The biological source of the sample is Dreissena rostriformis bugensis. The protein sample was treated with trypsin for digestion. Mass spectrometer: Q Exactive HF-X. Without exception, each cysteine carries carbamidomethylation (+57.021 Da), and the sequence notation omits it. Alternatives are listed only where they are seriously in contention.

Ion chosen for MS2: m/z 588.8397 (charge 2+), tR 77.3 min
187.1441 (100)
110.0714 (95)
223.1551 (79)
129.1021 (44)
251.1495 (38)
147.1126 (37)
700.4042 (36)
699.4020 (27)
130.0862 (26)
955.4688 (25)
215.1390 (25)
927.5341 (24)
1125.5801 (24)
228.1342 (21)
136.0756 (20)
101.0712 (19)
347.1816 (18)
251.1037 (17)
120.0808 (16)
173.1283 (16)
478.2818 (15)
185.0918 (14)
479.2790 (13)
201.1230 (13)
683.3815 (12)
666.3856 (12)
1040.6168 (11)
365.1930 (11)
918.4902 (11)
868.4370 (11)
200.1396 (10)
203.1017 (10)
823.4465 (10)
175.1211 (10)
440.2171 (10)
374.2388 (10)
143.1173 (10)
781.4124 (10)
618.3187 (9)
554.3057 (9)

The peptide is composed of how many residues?
Peptide length = 10 residues.

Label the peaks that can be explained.
H immonium 110.0714 | y1-H2O 129.1021 | y1-NH3 130.0862 | y1 147.1126 | a2 223.1551 | b2 251.1495 | b3-H2O 347.1816 | b3 365.1930 | y3 374.2388 | y6 699.4020

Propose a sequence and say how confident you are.
HINLPIDNLK (confidence 99%)

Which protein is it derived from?
Peptidase S9 prolyl oligopeptidase catalytic domain-containing protein (DPMN_096337, A0A9D4R4M7, Dreissena polymorpha), residues 650 to 659.

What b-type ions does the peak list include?
b2 and b3.

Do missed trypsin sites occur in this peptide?
No missed cleavages.